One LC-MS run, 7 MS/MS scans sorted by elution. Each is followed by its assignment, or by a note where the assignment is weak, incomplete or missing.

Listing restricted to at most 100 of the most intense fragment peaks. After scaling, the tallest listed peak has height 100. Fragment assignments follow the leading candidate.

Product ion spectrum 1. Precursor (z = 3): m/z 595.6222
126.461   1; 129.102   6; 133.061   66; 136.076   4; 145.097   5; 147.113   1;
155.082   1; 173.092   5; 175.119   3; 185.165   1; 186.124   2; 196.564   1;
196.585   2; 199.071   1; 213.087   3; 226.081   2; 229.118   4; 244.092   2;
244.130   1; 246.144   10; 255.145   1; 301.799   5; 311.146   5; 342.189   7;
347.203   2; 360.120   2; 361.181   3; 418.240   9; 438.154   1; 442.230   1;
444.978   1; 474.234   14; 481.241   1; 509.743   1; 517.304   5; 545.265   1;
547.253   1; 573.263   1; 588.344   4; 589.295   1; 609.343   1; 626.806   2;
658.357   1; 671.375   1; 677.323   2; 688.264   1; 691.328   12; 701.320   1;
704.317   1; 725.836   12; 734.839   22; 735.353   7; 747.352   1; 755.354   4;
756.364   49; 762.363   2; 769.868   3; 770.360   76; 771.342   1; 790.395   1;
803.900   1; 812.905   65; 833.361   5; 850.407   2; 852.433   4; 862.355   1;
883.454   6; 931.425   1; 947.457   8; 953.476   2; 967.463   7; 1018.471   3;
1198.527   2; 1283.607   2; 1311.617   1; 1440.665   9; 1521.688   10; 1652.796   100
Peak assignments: 133.061 y(1) +N | 246.144 y(2) +L | 342.189 b(4) | 609.343 b(7) +PGL | 852.433 b(10) +GGE | 967.463 b(11) +D | 626.806 b(13)(2+) +RE | 691.328 b(14)(2+) +E | 734.839 b(15)(2+) +S | 770.360 b(16)(2+) +A | 1652.796 b(17) +L | 229.118 y(2)-NH3 | 725.836 b(15)-H2O(2+) | 1521.688 b(16)-H2O | 155.082 internal-PG | 226.081 internal-GGE-H2O | 244.092 internal-GGE
Peptide call: AGGRPGLGGEDREESALN, 0.99
Chemical formula: C71H117N25O29 | Backbone bonds with an ion: 9 of 17 | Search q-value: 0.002 | From protein: Actin-related protein 2/3 complex subunit (SMACR_04839, A0A8S8ZTJ1) | Peptide ends: one end was not made by the enzyme | Stretches of unproven order: A1-R4, P5-L7, G8-E10, R12-E13

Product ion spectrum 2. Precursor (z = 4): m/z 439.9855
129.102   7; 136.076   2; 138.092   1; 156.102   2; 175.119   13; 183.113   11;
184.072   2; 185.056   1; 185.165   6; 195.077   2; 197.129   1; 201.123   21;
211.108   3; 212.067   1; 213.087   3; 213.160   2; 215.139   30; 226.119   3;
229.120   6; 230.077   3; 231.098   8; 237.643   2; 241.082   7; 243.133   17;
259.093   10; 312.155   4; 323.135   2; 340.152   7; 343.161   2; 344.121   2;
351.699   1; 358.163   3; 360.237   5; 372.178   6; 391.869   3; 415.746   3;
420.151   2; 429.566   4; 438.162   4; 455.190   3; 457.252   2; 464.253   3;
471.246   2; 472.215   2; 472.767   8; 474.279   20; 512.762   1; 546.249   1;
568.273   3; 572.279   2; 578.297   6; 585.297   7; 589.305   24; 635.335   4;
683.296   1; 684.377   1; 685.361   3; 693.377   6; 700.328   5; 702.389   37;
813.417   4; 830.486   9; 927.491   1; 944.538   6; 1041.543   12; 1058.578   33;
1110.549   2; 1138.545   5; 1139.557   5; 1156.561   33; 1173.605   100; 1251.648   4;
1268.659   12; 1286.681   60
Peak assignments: 175.119 y(1) +R | 360.237 y(3) +GK | 474.279 y(4) +N | 237.643 y(4)(2+) | 589.305 y(5) +D | 702.389 y(6) +L | 351.699 y(6)(2+) | 830.486 y(7) +K | 415.746 y(7)(2+) | 944.538 y(8) +N | 472.767 y(8)(2+) | 1058.578 y(9) +N | 1173.605 y(10) +N[Deamidated] | 391.869 y(10)(3+) | 1286.681 y(11) +L | 429.566 y(11)(3+) | 693.377 y(12)(2+) +V | 243.133 b(2) +IE | 372.178 b(3) +E | 471.246 b(4) +V | 457.252 y(4)-NH3 | 572.279 y(5)-NH3 | 684.377 y(6)-H2O | 685.361 y(6)-NH3 | 927.491 y(8)-NH3 | 464.253 y(8)-NH3(2+) | 1041.543 y(9)-NH3 | 1156.561 y(10)-NH3 | 578.297 y(10)-H2O(2+) | 1268.659 y(11)-H2O | 635.335 y(11)-NH3(2+) | 813.417 y(14)-H2O(2+) | 215.139 a(2) | 185.165 internal-VL-CO | 201.123 internal-EV-CO | 211.108 internal-EV-H2O | 213.160 internal-VL | 229.120 internal-EV | 230.077 internal-N[Deamidated]N | 231.098 internal-EE-CO | 241.082 internal-EE-H2O | 259.093 internal-EE | 340.152 internal-EEV-H2O | 343.161 internal-LN[Deamidated]N | 344.121 internal-N[Deamidated]NN | 358.163 internal-EEV | 472.215 internal-N[Deamidated]NNK
Peptide call: IEEVLN[Deamidated]NNKLDNGKR, 0.90; or IEEVLNN[Deamidated]NKLDNGKR, 0.05
The doubt is over which residue is modified.
Chemical formula: C73H125N23O27 | Backbone bonds with an ion: 12 of 14 | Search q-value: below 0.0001 | From protein: HPt domain-containing protein (SMACR_06235, A0A8S8ZMH7) | Stretches of unproven order: I1-E2, G13-K14

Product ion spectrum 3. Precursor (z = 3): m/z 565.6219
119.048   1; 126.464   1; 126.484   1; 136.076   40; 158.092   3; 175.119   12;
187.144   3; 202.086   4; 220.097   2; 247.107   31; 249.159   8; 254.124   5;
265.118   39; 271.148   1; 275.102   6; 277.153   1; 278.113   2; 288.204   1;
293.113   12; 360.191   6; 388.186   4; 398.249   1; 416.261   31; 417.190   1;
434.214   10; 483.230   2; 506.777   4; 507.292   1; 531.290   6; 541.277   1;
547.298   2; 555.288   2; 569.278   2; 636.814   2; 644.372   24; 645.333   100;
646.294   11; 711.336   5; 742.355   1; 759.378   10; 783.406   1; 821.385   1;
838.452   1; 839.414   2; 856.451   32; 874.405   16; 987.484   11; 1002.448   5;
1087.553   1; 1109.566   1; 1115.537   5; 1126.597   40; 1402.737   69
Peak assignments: 175.119 y(1) +R | 288.204 y(2) +L | 416.261 y(3) +Q | 531.290 y(4) +D | 644.372 y(5) +I | 856.451 y(7) +PD | 506.777 y(8)(2+) +R | 1126.597 y(9) +N | 645.333 y(10)(2+) +Y | 1402.737 y(11) +I | 783.406 y(12)(2+) +Y | 293.113 b(2) +EY | 158.092 y(1)-NH3 | 398.249 y(3)-H2O | 1109.566 y(9)-NH3 | 555.288 y(9)-NH3(2+) | 636.814 y(10)-NH3(2+) | 275.102 b(2)-H2O | 388.186 b(3)-H2O | 821.385 b(6)-H2O | 265.118 a(2) | 249.159 internal-YI-CO | 277.153 internal-YI | 278.113 internal-YN | 434.214 internal-YNR | 483.230 internal-NRPD | 547.298 internal-IYNR | 136.076 Imm-Y
Peptide call: EYIYNRPDIDQLR, 0.99
Chemical formula: C75H115N21O24 | Backbone bonds with an ion: 11 of 12 | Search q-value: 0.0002 | From protein: catechol O-methyltransferase (SMACR_03043, A0A8S8ZNT0) | Peptide ends: one end was not made by the enzyme | Stretches of unproven order: P7-D8

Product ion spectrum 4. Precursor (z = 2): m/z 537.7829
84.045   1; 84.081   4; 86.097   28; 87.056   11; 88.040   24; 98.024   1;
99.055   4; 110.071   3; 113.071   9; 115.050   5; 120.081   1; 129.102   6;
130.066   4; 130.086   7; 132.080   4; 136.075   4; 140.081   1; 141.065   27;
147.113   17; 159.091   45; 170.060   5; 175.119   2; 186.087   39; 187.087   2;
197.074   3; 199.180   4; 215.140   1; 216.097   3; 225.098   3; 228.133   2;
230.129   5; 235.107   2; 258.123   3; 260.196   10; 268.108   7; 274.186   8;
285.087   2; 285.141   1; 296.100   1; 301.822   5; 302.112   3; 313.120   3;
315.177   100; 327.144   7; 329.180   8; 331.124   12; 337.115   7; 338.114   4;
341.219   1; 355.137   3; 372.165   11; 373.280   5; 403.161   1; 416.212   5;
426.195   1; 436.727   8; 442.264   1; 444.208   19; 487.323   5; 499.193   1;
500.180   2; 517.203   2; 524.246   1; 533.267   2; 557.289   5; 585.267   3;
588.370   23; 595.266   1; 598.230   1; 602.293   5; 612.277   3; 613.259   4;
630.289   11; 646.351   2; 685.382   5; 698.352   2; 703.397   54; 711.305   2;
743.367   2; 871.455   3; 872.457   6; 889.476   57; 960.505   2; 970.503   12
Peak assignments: 147.113 y(1) +K | 260.196 y(2) +I | 373.280 y(3) +L | 487.323 y(4) +N | 588.370 y(5) +T | 703.397 y(6) +D | 889.476 y(7) +W | 960.505 y(8) +A | 186.087 b(2) +NA | 372.165 b(3) +W | 129.102 y(1)-H2O | 130.086 y(1)-NH3 | 685.382 y(6)-H2O | 872.457 y(7)-NH3 | 436.727 y(7)-NH3(2+) | 355.137 b(3)-NH3 | 87.056 a(1) | 216.097 internal-TN | 228.133 internal-NL | 230.129 internal-AW-CO | 258.123 internal-AW | 302.112 internal-WD | 329.180 internal-TNL | 331.124 internal-DTN | 341.219 internal-NLI | 403.161 internal-WDT | 442.264 internal-TNLI | 444.208 internal-DTNL | 517.203 internal-WDTN | 84.081 Imm-K-NH3 | 86.097 Imm-L/I | 88.040 Imm-D | 159.091 Imm-W
Peptide call: NAWDTNLIK, 0.99
Chemical formula: C48H75N13O15 | Backbone bonds with an ion: 8 of 8 | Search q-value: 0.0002 | From protein: Coronin (SMACR_02227, A0A8S8ZN49) | Peptide ends: one end was not made by the enzyme | Stretches of unproven order: none

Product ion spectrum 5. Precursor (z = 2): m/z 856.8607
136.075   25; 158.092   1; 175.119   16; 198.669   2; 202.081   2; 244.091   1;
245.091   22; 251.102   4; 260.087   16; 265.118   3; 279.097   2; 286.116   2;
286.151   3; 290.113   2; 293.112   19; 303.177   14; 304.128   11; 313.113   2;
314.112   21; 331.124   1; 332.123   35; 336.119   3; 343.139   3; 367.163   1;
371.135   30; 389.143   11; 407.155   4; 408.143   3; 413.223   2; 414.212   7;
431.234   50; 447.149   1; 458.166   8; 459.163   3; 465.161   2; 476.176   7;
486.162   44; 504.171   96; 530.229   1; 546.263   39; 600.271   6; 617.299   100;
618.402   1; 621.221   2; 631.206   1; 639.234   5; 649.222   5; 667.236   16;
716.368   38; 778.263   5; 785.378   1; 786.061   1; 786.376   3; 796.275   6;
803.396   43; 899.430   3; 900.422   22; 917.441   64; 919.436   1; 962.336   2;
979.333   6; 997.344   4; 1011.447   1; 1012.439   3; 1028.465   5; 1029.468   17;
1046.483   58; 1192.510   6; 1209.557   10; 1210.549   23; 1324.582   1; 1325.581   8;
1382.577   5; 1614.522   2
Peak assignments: 175.119 y(1) +R | 303.177 y(2) +Q | 431.234 y(3) +Q | 546.263 y(4) +D | 617.299 y(5) +A | 716.368 y(6) +V | 803.396 y(7) +S | 917.441 y(8) +N | 1046.483 y(9) +E | 1209.557 y(10) +Y | 1324.582 y(11) +D | 245.091 b(2) +FN[Ammonia-loss] | 332.123 b(3) +S | 389.143 b(4) +G | 504.171 b(5) +D | 667.236 b(6) +Y | 796.275 b(7) +E | 997.344 b(9) +NS | 158.092 y(1)-NH3 | 286.151 y(2)-NH3 | 413.223 y(3)-H2O | 414.212 y(3)-NH3 | 600.271 y(5)-NH3 | 786.376 y(7)-NH3 | 899.430 y(8)-H2O | 900.422 y(8)-NH3 | 1028.465 y(9)-H2O | 1029.468 y(9)-NH3 | 1192.510 y(10)-NH3 | 314.112 b(3)-H2O | 371.135 b(4)-H2O | 486.162 b(5)-H2O | 649.222 b(6)-H2O | 778.263 b(7)-H2O | 979.333 b(9)-H2O | 304.128 a(3) | 476.176 a(5) | 202.081 internal-NS | 244.091 internal-EN | 251.102 internal-DY-CO | 260.087 internal-SGD | 265.118 internal-YE-CO | 279.097 internal-DY | 293.112 internal-YE | 313.113 internal-ENS-H2O | 331.124 internal-ENS | 336.119 internal-GDY | 407.155 internal-YEN | 465.161 internal-GDYE | 136.075 Imm-Y
Peptide call: FN[Ammonia-loss]SGDYENSVADQQR, 0.75

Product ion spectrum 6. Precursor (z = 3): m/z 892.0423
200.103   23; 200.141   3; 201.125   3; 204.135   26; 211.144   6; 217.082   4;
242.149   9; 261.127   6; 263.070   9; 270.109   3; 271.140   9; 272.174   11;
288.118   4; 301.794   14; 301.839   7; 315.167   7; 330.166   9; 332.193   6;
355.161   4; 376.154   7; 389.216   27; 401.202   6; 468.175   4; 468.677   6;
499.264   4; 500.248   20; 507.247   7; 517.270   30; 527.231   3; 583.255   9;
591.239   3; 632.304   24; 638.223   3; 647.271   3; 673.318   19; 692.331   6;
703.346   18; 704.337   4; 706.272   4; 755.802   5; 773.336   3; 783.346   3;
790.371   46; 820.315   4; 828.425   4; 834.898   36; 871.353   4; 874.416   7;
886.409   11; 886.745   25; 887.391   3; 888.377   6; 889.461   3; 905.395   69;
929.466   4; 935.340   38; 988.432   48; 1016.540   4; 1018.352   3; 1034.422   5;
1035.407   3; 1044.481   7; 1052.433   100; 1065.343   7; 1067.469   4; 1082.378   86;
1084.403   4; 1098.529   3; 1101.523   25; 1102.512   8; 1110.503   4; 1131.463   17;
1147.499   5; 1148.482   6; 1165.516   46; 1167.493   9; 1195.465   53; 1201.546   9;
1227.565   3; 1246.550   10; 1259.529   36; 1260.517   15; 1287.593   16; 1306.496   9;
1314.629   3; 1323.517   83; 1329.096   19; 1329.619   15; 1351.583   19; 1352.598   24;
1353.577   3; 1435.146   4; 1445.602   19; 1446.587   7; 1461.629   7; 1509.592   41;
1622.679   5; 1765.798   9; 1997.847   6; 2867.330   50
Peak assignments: 204.135 y(2) +GK | 332.193 y(3) +Q | 389.216 y(4) +G | 517.270 y(5) +Q | 632.304 y(6) +D | 703.346 y(7) +A | 790.371 y(8) +S | 905.395 y(9) +D | 1052.433 y(10) +M[Oxidation] | 1165.516 y(11) +L | 583.255 y(11)(2+) | 1351.583 y(12) +W | 315.167 b(3) +KGE | 1082.378 b(9) | 1195.465 b(10) +L | 1323.517 b(11) +Q | 1509.592 b(12) +W | 1622.679 b(13) +L | 500.248 y(5)-NH3 | 773.336 y(8)-NH3 | 887.391 y(9)-H2O | 888.377 y(9)-NH3 | 988.432 y(10)-CH4SO | 1035.407 y(10)-NH3 | 1101.523 y(11)-CH4SO | 1147.499 y(11)-H2O | 1148.482 y(11)-NH3 | 1287.593 y(12)-CH4SO | 1461.629 y(13)-H2O | 1065.343 b(9)-NH3 | 1306.496 b(11)-NH3 | 242.149 internal-LQ | 261.127 internal-LM[Oxidation] | 263.070 internal-M[Oxidation]D | 376.154 internal-LM[Oxidation]D | 1352.598 y(12) M+1
Peptide call: KGEEM[Dioxidation]DNDMLQWLM[Oxidation]DSADQGQGK, 0.60; or KGEEMDNDM[Dioxidation]LQWLM[Oxidation]DSADQGQGK, 0.25
The doubt is over which residue is modified.
From protein: Cytochrome P450 monooxygenase (SMACR_07675, A0A8S8ZVN8)

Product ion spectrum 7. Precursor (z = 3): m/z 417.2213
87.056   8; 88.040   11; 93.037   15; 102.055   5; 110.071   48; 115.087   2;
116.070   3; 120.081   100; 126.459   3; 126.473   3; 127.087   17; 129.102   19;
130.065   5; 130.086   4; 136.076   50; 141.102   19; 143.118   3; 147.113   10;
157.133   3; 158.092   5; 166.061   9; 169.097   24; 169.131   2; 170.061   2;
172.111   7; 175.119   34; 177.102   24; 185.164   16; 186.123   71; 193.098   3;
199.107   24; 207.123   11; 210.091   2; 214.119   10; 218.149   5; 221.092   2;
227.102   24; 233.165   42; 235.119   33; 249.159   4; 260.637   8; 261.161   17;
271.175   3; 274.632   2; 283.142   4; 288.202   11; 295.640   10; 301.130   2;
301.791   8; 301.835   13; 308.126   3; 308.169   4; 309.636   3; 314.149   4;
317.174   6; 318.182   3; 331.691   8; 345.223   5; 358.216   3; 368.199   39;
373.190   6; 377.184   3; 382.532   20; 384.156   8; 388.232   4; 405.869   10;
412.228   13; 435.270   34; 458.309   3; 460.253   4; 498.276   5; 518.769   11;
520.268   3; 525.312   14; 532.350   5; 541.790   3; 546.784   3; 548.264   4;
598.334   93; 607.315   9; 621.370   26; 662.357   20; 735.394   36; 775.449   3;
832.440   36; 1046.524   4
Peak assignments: 175.119 y(1) +R | 288.202 y(2) +L | 435.270 y(3) +F | 598.334 y(4) +Y | 735.394 y(5) +H | 368.199 y(5)(2+) | 832.440 y(6) +P | 518.769 y(8)(2+) +GF | 214.119 b(2) +NV | 158.092 y(1)-NH3 | 271.175 y(2)-NH3 | 87.056 a(1) | 186.123 a(2) | 207.123 internal-PH-CO | 233.165 internal-FL-CO | 235.119 internal-PH | 261.161 internal-FL | 301.130 internal-HY | 110.071 Imm-H | 120.081 Imm-F | 136.076 Imm-Y
Peptide call: NVGFPHYFLR, 0.99
Chemical formula: C61H84N16O13 | Backbone bonds with an ion: 7 of 9 | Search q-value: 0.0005 | From protein: Autophagy-related protein 11 (SMACR_04225, A0A8S8ZU56) | Peptide ends: one end was not made by the enzyme | Stretches of unproven order: N1-V2, G3-F4

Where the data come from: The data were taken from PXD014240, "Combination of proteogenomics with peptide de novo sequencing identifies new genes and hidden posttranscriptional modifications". The sample is from Sordaria macrospora. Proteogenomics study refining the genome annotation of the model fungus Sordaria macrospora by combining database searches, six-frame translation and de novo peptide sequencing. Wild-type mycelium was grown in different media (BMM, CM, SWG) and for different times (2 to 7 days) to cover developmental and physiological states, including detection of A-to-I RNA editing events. Sample details: strain: R19027 (wild type); genotype: wild type; genome: PRJNA391581; material: mycelium; time: 7 days; medium: BMM liquid medium; method: trypsin digestion, pH 8. The proteins had been digested by trypsin.